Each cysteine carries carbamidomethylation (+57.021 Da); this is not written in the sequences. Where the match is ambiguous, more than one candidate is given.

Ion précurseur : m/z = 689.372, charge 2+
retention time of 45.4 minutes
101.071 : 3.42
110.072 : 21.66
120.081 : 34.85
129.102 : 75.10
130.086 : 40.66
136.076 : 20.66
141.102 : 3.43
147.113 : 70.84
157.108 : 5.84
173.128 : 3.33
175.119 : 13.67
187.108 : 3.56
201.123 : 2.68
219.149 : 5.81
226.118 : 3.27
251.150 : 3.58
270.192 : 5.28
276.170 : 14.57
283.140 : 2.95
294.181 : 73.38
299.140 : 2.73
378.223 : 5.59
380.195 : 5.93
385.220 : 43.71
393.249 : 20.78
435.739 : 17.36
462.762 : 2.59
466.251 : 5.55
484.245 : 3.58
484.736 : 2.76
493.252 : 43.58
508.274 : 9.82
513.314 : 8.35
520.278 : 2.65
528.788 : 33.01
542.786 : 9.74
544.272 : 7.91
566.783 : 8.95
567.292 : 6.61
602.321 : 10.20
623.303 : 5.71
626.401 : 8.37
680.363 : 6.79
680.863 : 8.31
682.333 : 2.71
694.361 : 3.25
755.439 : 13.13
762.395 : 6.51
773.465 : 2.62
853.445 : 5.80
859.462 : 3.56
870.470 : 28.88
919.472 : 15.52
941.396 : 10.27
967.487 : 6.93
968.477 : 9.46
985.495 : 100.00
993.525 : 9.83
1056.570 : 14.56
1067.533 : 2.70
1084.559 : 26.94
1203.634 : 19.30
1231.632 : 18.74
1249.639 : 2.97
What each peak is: 147.11: y1 | 294.18: y2 | 393.25: y3 | 508.27: y4 | 623.30: y5 | 993.53: y8 | 270.19: b2 | 385.22: b3 | 513.31: b4 | 626.40: b5 | 755.44: b6 | 378.22: b6 2+ | 870.47: b7 | 435.74: b7 2+ | 985.50: b8 | 493.25: b8 2+ | 1084.56: b9 | 542.79: b9 2+ | 1231.63: b10 | 129.10: y1-H2O | 130.09: y1-NH3 | 276.17: y2-H2O | 1203.63: y10-H2O | 602.32: y10-H2O 2+ | 853.45: b7-NH3 | 967.49: b8-H2O | 968.48: b8-NH3 | 484.25: b8-H2O 2+ | 484.74: b8-NH3 2+ | 1067.53: b9-NH3 | 1056.57: a9 | 680.36: precursor-H2O 2+ | 680.86: precursor-NH3 2+ | 120.08: F immonium
Candidate sequences:
#1 RLDKLEDDVFK | almost certain, 99%
PTMs: none
Elemental formula: C61H100N16O20
Calculated mass: 1376.7300 Da
Explained intensity: 78%
Cleavages seen: 9 of 10
Protein: Fibrinogen C-terminal domain-containing protein (DPMN_145830, A0A9D4IXW7)
Precursor neutral mass: 1376.729 Da

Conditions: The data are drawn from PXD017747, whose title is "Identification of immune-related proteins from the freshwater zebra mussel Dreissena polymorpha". Species: Dreissena polymorpha. Proteins were cut into peptides with trypsin. The spectra were recorded on Q Exactive HF.